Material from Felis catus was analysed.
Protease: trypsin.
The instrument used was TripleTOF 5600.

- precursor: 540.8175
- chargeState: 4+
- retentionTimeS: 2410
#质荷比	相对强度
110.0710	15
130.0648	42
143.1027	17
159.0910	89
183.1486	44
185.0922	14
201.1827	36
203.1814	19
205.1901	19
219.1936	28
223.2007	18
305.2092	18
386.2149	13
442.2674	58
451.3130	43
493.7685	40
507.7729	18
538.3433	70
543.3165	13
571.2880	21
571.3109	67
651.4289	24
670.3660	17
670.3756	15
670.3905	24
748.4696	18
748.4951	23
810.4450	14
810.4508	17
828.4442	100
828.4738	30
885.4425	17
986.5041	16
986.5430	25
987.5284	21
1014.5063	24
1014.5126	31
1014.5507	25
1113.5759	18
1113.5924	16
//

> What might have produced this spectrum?
* (itraq8)-HEVTGWVLVSPLSK(itraq8) - confident

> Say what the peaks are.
{"b5": 828.4442, "Imm-W": 159.0910, "y2": 538.3433, "b2": 571.3109, "b1": 442.2674, "y1": 451.3130, "b6": 1014.5126, "y3": 651.4289, "b6++": 507.7729, "intact tag": 305.2092, "y4": 748.4696, "b7": 1113.5924, "Imm-H": 110.0710, "b3": 670.3756, "b5-H2O": 810.4450, "internal SP": 185.0922, "b4++": 386.2149, "a2": 543.3165}

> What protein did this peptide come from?
Insulin like growth factor binding protein 7 (IGFBP7, A0ABI7VZ35), residues 227 to 240.

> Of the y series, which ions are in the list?
y1, y2, y3 and y4.

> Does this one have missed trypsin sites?
Missed cleavages: none.

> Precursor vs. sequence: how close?
Error -7.2 ppm vs. calculated m/z 540.8214.